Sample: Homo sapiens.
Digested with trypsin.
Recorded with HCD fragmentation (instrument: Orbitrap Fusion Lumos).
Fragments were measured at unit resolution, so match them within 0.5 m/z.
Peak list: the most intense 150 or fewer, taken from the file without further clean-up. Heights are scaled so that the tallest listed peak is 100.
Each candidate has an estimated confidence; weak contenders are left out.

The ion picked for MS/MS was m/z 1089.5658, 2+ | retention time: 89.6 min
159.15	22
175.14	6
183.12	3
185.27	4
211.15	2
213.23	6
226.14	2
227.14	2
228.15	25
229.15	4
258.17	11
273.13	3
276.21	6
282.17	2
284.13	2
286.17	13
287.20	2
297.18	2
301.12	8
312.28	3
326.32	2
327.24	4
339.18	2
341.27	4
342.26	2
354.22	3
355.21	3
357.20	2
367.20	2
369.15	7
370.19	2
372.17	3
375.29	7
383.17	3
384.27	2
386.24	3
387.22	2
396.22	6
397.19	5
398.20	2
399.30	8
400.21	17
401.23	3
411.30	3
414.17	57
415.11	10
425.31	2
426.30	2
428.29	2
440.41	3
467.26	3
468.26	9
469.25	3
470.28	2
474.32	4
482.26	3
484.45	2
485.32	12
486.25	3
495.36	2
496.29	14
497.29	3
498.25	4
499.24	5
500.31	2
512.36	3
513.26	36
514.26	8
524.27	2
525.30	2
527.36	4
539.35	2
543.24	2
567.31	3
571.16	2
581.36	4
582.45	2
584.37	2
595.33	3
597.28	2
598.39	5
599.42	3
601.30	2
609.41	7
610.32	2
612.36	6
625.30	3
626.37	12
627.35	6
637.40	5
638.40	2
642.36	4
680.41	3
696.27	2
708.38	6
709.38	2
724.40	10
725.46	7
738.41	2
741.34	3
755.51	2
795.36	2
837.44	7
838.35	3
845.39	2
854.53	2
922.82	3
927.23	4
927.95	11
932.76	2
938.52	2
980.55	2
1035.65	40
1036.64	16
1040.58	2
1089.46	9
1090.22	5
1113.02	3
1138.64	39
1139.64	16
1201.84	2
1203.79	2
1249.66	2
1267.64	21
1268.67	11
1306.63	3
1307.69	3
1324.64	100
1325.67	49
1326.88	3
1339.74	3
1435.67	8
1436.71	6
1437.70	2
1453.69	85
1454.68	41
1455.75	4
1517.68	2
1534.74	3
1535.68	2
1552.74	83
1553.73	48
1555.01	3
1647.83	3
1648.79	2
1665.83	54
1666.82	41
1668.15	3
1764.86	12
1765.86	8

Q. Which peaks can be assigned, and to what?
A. 175.14 [y1], 276.21 [y2], 375.29 [y3], 474.32 [y4], 637.40 [y5], 724.40 [y6], 938.52 [y8], 1035.65 [y9], 1138.64 [y10], 1267.64 [y11], 1324.64 [y12], 1453.69 [y13], 1552.74 [y14], 1665.83 [y15], 1764.86 [y16], 228.15 [b2], 414.17 [b3], 513.26 [b4], 626.37 [b5], 725.46 [b6], 854.53 [b7], 1040.58 [b9], 258.17 [y2-H2O], 1249.66 [y11-H2O], 1306.63 [y12-H2O], 1435.67 [y13-H2O], 1534.74 [y14-H2O], 1647.83 [y15-H2O], 211.15 [b2-NH3], 396.22 [b3-H2O], 496.29 [b4-NH3], 609.41 [b5-NH3], 708.38 [b6-NH3], 386.24 [a3], 485.32 [a4], 598.39 [a5], 159.15 [Imm-W], 415.11 [b3 iso1], 497.29 [b4-NH3 iso1], 514.26 [b4 iso1], 610.32 [b5-NH3 iso1], 627.35 [b5 iso1], 638.40 [y5 iso1], 709.38 [b6-NH3 iso1], 1036.64 [y9 iso1], 1139.64 [y10 iso1], 1268.67 [y11 iso1], 1325.67 [y12 iso1], 1553.73 [y14 iso1], 1666.82 [y15 iso1], 1765.86 [y16 iso1]

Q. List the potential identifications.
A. LNWVIVEGECPTLSYVVTR [99%]

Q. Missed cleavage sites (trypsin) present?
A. No missed sites.

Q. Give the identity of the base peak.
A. The peak at m/z 1324.64 is assigned to y12, which represents the last 12 residues (GECPTLSYVVTR), charge 1+.

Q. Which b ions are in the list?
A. b2, b3, b4, b5, b6, b7 and b9.

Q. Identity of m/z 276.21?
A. mz=276.21; ion=y2; description=the last 2 residues (TR), charge 1+